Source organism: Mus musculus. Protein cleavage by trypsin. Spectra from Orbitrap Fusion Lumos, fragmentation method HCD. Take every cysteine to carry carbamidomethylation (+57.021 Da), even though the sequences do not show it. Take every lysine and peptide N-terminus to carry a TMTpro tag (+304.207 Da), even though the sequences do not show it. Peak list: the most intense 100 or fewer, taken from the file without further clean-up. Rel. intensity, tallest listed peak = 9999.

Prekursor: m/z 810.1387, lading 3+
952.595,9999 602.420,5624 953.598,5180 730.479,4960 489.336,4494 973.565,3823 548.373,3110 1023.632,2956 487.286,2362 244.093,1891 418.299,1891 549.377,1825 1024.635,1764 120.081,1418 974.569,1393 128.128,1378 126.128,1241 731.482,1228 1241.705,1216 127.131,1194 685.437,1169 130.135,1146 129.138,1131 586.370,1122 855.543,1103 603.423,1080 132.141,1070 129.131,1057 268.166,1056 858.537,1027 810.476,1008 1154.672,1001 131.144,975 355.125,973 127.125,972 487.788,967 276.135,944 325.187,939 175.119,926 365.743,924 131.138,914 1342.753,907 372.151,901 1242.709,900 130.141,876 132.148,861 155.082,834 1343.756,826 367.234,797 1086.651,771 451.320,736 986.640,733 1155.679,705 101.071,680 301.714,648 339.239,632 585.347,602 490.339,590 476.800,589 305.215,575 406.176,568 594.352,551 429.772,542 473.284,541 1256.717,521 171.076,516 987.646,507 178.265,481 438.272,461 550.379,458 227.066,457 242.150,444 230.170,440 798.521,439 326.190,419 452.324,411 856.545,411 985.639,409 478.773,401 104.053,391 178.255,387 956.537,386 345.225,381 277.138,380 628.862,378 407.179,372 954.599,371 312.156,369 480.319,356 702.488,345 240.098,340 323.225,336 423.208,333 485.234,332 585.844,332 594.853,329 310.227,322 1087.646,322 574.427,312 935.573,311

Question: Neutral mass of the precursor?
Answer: Result 2427.394 Da; calc: (m/z − 1.00728) × 3.

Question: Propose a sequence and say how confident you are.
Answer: LALQQDLTSMAPGLVIQAVR 99%

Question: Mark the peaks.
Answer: 101.071 [Q immonium] | 104.053 [M immonium] | 126.128 [reporter ion] | 127.125 [reporter ion] | 127.131 [reporter ion] | 128.128 [reporter ion] | 129.131 [reporter ion] | 129.138 [reporter ion] | 130.135 [reporter ion] | 130.141 [reporter ion] | 131.138 [reporter ion] | 131.144 [reporter ion] | 132.141 [reporter ion] | 132.148 [reporter ion] | 155.082 [int PG] | 175.119 [y1] | 242.150 [int LQ] | 244.093 [int QD] | 268.166 [int PGL] | 305.215 [tag ion] | 345.225 [y3] | 367.234 [int PGLV] | 372.151 [int QQD] | 418.299 [b1] | 473.284 [y4] | 476.800 [y9++] | 480.319 [int PGLVI] | 485.234 [int LQQD] | 489.336 [b2] | 490.339 [b2 M+1] | 574.427 [a3] | 586.370 [y5] | 602.420 [b3] | 603.423 [b3 M+1] | 685.437 [y6] | 702.488 [a4] | 730.479 [b4] | 731.482 [b4 M+1] | 798.521 [y7] | 855.543 [y8] | 856.545 [y8 M+1] | 858.537 [b5] | 935.573 [y9-NH3] | 952.595 [y9] | 953.598 [y9 M+1] | 954.599 [y9 M+2] | 956.537 [b6-NH3] | 973.565 [b6] | 974.569 [b6 M+1] | 1023.632 [y10] | 1024.635 [y10 M+1] | 1086.651 [b7] | 1087.646 [b7 M+1] | 1154.672 [y11] | 1155.679 [y11 M+1] | 1241.705 [y12] | 1242.709 [y12 M+1] | 1256.717 [b9-H2O] | 1342.753 [y13] | 1343.756 [y13 M+1]

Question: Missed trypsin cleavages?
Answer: The peptide contains none.